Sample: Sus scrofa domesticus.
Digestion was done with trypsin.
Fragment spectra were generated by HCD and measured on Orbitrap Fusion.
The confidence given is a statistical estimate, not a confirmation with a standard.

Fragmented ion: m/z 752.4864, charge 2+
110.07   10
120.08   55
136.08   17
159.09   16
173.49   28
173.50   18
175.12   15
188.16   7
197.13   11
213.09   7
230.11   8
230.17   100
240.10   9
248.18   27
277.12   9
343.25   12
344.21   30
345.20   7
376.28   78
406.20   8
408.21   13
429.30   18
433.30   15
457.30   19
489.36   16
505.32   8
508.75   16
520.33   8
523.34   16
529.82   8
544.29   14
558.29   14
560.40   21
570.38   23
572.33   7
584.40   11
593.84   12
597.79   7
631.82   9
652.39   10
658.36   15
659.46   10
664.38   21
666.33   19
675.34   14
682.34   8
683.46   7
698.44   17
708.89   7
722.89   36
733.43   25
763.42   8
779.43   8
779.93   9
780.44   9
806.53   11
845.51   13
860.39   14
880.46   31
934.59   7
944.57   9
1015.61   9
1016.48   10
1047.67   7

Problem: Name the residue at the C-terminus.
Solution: Lysine [K].

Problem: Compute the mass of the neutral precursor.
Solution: Subtract 1.00728 from the m/z and multiply the result by 2: 1502.958 Da.

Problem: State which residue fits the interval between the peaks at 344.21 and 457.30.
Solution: The spacing of 113.09 matches leucine or isoleucine (L/I), whose residue mass is 113.08.

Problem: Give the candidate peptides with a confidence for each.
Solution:
1. [TMT6plex]-NILQFVAIK[TMT6plex] (99%)

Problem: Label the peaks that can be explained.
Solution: 376.28 = y(1); 489.36 = y(2); 560.40 = y(3); 659.46 = y(4); 806.53 = y(5); 934.59 = y(6); 1047.67 = y(7); 344.21 = b(1); 457.30 = b(2); 570.38 = b(3); 698.44 = b(4); 845.51 = b(5); 944.57 = b(6); 1015.61 = b(7); 429.30 = a(2); 120.08 = immonium F; 230.17 = tag ion

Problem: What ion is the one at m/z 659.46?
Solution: The peak at m/z 659.46 is assigned to y(4), which represents the last 4 residues (VAIK), charge 1+.

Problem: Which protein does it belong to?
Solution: ADP-ribose pyrophosphatase, mitochondrial (A0A4X1U753), residues 195 to 203; number of other genes with the same peptide: 7.

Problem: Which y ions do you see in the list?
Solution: y1, y2, y3, y4, y5, y6 and y7.

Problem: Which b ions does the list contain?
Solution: b1, b2, b3, b4, b5, b6 and b7.